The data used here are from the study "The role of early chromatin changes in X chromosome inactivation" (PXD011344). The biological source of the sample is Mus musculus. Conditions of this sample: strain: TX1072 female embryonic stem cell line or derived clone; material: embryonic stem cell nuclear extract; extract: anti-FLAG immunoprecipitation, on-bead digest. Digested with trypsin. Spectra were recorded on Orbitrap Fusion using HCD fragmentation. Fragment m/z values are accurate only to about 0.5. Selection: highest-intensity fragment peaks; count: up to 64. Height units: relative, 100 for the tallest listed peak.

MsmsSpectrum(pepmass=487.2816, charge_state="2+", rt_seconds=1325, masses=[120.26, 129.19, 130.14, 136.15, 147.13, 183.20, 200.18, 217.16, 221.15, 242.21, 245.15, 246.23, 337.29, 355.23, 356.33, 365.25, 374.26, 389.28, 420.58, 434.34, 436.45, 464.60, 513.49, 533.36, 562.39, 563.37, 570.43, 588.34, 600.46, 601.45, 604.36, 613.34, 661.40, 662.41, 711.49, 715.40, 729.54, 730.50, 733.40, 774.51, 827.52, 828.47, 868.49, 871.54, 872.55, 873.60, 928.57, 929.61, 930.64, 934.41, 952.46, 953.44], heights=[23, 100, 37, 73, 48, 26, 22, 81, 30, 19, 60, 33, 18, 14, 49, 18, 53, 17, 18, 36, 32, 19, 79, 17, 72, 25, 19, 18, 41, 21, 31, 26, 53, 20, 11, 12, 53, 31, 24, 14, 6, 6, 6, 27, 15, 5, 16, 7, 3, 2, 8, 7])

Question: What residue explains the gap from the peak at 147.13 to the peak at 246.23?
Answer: Observed difference: 99.10. Matching residue: valine (V). Residue mass: 99.07.

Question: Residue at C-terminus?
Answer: Lysine [K].

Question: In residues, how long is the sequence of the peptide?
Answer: It contains 8 residues.

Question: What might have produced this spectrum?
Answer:
1. DEELLKVK | 0.99

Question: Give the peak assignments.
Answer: 129.19 is y1-H2O | 147.13 is y1 | 217.16 is a2 | 245.15 is b2 | 246.23 is y2 | 356.33 is y3-H2O | 374.26 is y3 or b3 | 600.46 is y5 | 601.45 is y5+i | 711.49 is y6-H2O or b6-NH3 | 729.54 is y6 | 730.50 is y6+i | 827.52 is b7

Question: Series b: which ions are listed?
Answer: b2 and b7.

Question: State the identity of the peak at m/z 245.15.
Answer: The peak at m/z 245.15 belongs to b2, i.e. the first 2 residues (DE), charge 1+.

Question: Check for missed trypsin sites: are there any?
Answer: The peptide has 1, after K6.

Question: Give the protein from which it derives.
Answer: Myosin-10 (Myh10, Q61879), residues 858 to 865.